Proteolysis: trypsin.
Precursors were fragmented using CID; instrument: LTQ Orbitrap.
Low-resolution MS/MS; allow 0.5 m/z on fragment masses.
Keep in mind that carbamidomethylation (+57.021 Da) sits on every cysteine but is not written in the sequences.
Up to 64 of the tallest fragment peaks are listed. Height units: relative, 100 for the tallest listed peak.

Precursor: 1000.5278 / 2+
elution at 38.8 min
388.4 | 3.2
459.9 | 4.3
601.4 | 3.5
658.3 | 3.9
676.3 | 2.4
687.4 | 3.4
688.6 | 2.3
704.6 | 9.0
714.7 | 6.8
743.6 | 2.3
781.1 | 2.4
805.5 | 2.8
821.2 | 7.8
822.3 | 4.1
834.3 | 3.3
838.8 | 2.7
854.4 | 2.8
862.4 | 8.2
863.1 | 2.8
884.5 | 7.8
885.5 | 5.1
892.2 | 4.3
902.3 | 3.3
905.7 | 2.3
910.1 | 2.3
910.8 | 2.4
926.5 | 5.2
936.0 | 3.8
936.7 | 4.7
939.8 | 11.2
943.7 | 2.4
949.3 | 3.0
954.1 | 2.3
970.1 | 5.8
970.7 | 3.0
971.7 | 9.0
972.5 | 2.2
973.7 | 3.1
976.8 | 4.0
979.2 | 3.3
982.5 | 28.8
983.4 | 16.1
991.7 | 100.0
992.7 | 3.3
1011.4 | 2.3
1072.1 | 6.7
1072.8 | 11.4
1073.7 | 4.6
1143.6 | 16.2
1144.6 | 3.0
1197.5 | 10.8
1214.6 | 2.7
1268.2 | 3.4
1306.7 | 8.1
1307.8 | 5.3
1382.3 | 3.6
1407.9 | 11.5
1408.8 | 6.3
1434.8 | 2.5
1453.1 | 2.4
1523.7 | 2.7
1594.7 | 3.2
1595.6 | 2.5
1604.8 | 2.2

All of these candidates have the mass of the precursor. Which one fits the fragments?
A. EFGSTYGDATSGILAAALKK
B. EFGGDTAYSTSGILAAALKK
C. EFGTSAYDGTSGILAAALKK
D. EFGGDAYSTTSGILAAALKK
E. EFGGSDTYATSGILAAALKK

The answer is EFGGSDTYATSGILAAALKK, option E. Matched b and y ions: 11 for A, 10 for B, 11 for C, 10 for D and 14 for E.

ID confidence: 99%
Fragment ions: y3 (388.4) | y6 (601.4) | b7-H2O (676.3) | y14++ (704.6) | y7 (714.7) | y16++ (805.5) | y18++ (862.4) | y9 (884.5) | y9 13C (885.5) | y19++ (936.0) | y10 (971.7) | prec-H2O++ (991.7) | b10-H2O (1011.4) | y11 (1072.8) | y11 13C (1073.7) | y12 (1143.6) | y12 13C (1144.6) | y13 (1306.7) | y13 13C (1307.8) | y14 (1407.9) | y14 13C (1408.8) | b16-H2O (1523.7) | b17-H2O (1594.7) | b17-H2O 13C (1595.6)